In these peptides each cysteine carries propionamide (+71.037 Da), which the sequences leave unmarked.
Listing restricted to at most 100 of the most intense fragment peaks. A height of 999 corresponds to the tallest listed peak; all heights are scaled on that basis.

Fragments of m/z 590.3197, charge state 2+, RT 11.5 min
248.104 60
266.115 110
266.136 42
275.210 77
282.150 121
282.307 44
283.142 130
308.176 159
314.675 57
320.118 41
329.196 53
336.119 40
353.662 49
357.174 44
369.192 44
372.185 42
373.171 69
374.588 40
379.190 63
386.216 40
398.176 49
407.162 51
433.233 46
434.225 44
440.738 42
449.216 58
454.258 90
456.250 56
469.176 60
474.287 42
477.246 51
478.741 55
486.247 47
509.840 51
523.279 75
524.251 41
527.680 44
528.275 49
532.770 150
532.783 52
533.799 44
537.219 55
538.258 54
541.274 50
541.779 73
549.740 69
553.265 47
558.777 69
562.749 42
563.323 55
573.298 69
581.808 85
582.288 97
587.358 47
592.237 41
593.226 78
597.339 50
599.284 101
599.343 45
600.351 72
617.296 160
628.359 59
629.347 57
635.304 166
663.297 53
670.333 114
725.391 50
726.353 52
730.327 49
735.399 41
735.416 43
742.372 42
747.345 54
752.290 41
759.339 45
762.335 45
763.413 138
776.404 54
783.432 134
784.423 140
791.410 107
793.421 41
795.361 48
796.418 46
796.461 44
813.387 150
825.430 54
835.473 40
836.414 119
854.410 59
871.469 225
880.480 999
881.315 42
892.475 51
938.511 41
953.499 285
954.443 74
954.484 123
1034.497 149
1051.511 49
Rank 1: KPEVRT[Phospho]NKK
Match probability: 35%
Also possible: NGKPISSSYVK [20%]; anything else [45%]
Neutral mass: 1178.625 Da
Matched peaks under the best match: 275.21 (y2), 454.26 (b4), 581.81 (p-NH3(2+)), 726.35 (y5), 825.43 (y6), 954.48 (y7), 1034.50 (y8-NH3), 1051.51 (y8)

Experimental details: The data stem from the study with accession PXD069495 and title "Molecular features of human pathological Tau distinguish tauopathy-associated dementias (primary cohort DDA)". Species: Homo sapiens. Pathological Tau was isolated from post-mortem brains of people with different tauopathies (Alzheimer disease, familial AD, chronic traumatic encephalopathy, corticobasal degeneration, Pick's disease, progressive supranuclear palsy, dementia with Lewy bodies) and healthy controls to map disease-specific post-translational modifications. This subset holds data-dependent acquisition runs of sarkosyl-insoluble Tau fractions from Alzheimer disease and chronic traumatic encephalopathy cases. Experimental condition: material: cerebral cortex; clinical group: Alzheimer disease; extract: sarkosyl-insoluble fraction. The enzyme used for digestion was trypsin. Instrument: timsTOF Pro.